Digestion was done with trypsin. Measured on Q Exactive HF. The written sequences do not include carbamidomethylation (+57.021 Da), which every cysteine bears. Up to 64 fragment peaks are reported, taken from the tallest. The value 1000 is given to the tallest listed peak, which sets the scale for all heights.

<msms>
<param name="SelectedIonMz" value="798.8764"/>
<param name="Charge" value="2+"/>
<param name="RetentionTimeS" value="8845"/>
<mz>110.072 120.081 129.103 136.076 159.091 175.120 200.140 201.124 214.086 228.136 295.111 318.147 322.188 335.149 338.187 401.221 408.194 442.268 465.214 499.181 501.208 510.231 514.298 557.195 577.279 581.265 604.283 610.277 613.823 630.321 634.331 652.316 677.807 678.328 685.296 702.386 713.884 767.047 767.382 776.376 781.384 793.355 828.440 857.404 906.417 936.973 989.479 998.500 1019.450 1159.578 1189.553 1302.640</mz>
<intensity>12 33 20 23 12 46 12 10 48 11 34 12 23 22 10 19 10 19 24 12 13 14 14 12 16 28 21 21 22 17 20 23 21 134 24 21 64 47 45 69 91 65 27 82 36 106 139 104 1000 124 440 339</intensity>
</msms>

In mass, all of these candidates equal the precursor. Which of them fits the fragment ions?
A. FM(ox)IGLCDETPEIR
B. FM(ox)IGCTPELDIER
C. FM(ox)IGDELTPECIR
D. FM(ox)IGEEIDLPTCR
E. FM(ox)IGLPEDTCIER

Choice E (FM(ox)IGLPEDTCIER).

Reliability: very strong
Fragment annotation: 120.081 -> Imm-F; 175.120 -> y1; 295.111 -> b2; 318.147 -> int. M(ox)IG; 401.221 -> b4-CH4SO; 408.194 -> b3; 465.214 -> b4; 510.231 -> y8++; 577.279 -> y4; 678.328 -> y5; 793.355 -> y6; 1019.450 -> y8; 1189.553 -> y10; 1302.640 -> y11